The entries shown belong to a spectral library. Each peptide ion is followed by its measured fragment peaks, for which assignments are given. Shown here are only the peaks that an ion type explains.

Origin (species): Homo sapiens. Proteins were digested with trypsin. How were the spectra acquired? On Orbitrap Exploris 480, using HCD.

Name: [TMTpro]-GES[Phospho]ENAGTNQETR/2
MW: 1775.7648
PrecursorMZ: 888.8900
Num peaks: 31
158.092 2 y1-NH3+
175.119 8 y1+
259.140 2 y2-NH3+
276.167 13 y2+
305.215 3 cleaved tag
362.236 6 b1+
405.210 2 y3+
463.283 2 a2+
491.279 7 b2+
533.268 3 y4+
560.300 7 b3-H3PO4+
630.286 3 a3+
647.310 3 y5+
689.343 5 b4-H3PO4+
748.358 2 y6+
803.386 5 b5-H3PO4+
805.381 7 y7+
839.901 100 precursor-H3PO4++
874.422 5 b6-H3PO4+
876.416 7 y8+
879.885 2 precursor-H2O++
931.445 3 b7-H3PO4+
973.434 3 y9-NH3+
990.460 12 y9+
1032.491 2 b8-H3PO4+
1101.490 3 y10-H2O+
1119.503 9 y10+
1146.530 2 b9-H3PO4+
1188.525 7 y11-H3PO4+
1317.568 3 y12-H3PO4+
1403.637 2 b11-H3PO4+
ID confidence: 0.99

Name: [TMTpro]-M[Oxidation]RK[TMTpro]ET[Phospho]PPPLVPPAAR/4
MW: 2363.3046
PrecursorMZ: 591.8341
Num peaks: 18
175.119 26 y1+
256.153 21 y5++
305.214 23 cleaved tag
405.250 11 int. PPPL
407.266 7 int. PPLV
414.245 38 y4+
459.282 30 y9++
494.268 15 y5-NH3+
504.315 9 int. PPPLV
507.807 10 y10++
511.299 100 y5+
580.361 16 a2+
610.366 17 y6+
626.870 39 b5-H3PO4++
723.452 13 y7+
820.503 41 y8+
917.555 19 y9+
1014.610 84 y10+
ID confidence: 0.99

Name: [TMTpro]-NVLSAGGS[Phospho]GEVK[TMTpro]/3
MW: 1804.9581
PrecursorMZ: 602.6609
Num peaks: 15
305.215 23 cleaved tag
359.724 5 y4-H2O++
419.257 20 b1+
451.320 100 y1+
490.330 10 a2+
518.326 44 b2+
550.388 48 y2+
631.409 32 b3+
679.433 7 y3+
694.363 9 y11++
700.430 13 b4-H2O+
718.442 23 b4+
771.470 8 b5-H2O+
789.478 14 b5+
846.499 10 b6+
ID confidence: 0.99

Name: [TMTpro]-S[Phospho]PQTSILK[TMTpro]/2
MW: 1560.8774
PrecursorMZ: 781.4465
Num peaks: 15
305.214 26 cleaved tag
451.320 58 y1+
564.403 40 y2+
599.346 9 b3-H3PO4+
677.489 14 y3+
700.394 5 b4-H3PO4+
732.457 100 precursor-H3PO4++
764.520 20 y4+
787.425 10 b5-H3PO4+
865.567 21 y5+
900.509 15 b6-H3PO4+
993.627 5 y6+
1013.594 13 b7-H3PO4+
1072.673 6 y7-H2O+
1090.679 40 y7+
ID confidence: 0.99

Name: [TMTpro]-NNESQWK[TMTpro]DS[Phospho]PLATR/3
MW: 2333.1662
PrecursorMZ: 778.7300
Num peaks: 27
159.092 5 Imm-W
175.119 28 y1+
276.167 22 y2+
305.215 21 cleaved tag
347.203 14 y3+
419.258 8 b1+
533.300 10 b2+
539.329 6 y5-H2O+
540.313 5 y5-NH3+
557.340 100 y5+
626.362 33 y6-H3PO4+
662.342 18 b3+
706.330 5 y6-H2O+
724.345 8 y6+
741.389 16 y7-H3PO4+
746.071 70 precursor-H3PO4+++
748.413 9 b7++
749.374 9 b4+
787.935 5 y11-H3PO4++
805.924 16 b8++
840.434 23 b9-H3PO4++
849.440 11 a5+
877.434 16 b5+
1035.513 5 a6+
1063.516 9 b6+
1173.699 5 y8-H3PO4+
1915.922 9 y13+
ID confidence: 0.99